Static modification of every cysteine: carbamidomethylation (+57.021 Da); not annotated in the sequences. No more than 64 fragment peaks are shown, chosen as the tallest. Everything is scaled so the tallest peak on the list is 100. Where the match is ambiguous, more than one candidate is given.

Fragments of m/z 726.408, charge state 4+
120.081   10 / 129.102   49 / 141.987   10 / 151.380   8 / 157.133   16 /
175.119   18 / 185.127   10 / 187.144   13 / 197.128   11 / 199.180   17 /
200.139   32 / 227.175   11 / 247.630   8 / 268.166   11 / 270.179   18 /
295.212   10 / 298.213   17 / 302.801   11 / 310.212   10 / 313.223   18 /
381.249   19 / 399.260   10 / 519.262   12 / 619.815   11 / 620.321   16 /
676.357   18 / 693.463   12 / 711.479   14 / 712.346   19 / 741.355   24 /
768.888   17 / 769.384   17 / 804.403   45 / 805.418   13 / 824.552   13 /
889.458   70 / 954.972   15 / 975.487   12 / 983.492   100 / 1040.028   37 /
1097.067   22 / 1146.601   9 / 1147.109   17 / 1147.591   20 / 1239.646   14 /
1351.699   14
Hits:
- AKLIALTLLGMGLALFRNHQSSYQTR (confidence 99%)
Modifications: none
Molecular formula: C130H216N38O35S
Share of listed intensity explained: 63%
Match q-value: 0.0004
Protein match: Serum paraoxonase/arylesterase 1 (PON1, P27169)
Protein's organism: Homo sapiens
Precursor neutral mass: 2901.603 Da
Assigned peaks: 120.081 F immonium, 157.133 int IA-CO, 175.119 y1, 185.127 int IA, 199.180 int LI-CO, 200.139 b2, 227.175 int LI, 295.212 b3-H2O, 298.213 int LIA, 313.223 b3, 399.260 int IALT, 693.463 b7-H2O, 711.479 b7, 712.346 y11²⁺, 741.355 y6, 768.888 y12²⁺, 769.384 y12²⁺ M+1, 804.403 y13²⁺, 824.552 b8, 889.458 y15²⁺, 954.972 y16²⁺, 983.492 y17²⁺, 1040.028 y18²⁺, 1147.109 y20²⁺

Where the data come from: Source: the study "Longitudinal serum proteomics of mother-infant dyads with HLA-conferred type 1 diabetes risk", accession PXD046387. This sample is of Homo sapiens origin. Sample details: material: serum; clinical group: HLA-conferred type 1 diabetes risk; time: time of delivery. Digestion of the proteins employed trypsin. The instrument was Q Exactive HF, and the fragmentation method was HCD.